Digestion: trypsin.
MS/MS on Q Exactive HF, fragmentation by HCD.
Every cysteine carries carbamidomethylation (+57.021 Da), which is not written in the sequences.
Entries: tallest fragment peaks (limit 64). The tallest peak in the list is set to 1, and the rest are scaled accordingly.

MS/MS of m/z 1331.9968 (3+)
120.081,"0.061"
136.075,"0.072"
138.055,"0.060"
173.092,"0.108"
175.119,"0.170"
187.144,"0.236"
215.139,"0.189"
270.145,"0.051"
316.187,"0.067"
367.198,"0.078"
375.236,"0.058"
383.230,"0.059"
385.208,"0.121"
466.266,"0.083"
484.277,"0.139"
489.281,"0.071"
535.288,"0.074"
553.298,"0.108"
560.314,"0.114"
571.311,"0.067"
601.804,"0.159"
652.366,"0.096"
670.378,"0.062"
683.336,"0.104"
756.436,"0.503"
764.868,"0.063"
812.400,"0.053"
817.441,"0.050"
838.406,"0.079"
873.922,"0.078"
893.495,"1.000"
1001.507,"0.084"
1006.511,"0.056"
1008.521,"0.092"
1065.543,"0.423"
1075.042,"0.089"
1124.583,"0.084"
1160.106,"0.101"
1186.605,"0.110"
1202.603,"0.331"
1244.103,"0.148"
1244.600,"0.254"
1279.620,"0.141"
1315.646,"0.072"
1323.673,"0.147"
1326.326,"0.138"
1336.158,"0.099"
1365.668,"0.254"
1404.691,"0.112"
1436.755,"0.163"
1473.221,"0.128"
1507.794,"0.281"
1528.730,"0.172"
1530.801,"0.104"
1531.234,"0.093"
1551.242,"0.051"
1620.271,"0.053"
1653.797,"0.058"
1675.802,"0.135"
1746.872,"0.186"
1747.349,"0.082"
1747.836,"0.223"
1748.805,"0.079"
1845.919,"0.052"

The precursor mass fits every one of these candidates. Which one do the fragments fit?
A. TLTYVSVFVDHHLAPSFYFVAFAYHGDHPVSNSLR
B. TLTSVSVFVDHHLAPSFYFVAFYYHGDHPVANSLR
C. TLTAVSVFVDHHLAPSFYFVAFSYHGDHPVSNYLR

Final answer: B, TLTSVSVFVDHHLAPSFYFVAFYYHGDHPVANSLR. Matched b and y ions stand at 5 for A, 35 for B and 3 for C.

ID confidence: very strong, 99%
Fragment assignments:
y8: 893.495
y7: 756.436
y10: 1065.543
y11: 1202.603
b14: 1507.794
y21++ 13C: 1244.600
y12: 1365.668
a2: 187.144
b2: 215.139
y13: 1528.730
y1: 175.119
b13: 1436.755
y11++: 601.804
y21++: 1244.103
b12: 1323.673
y22++: 1279.620
b5-H2O: 484.277
p-NH3+++: 1326.326
y14: 1675.802
y25++: 1473.221
b4-H2O: 385.208
y5: 560.314
y24++: 1404.691
b11: 1186.605
y12++: 683.336
b21++: 1160.106
y23++: 1336.158
y9: 1008.521
b19++: 1075.042
b18++: 1001.507
b20++: 1124.583
y14++: 838.406
y15++: 873.922
immonium Y: 136.075
y4: 489.281
b6-H2O: 571.311
b3: 316.187
y13++: 764.868
b7-H2O: 670.378
immonium F: 120.081
y3: 375.236
y28++: 1653.797
y16: 1845.919
b27++: 1551.242
b8-H2O: 817.441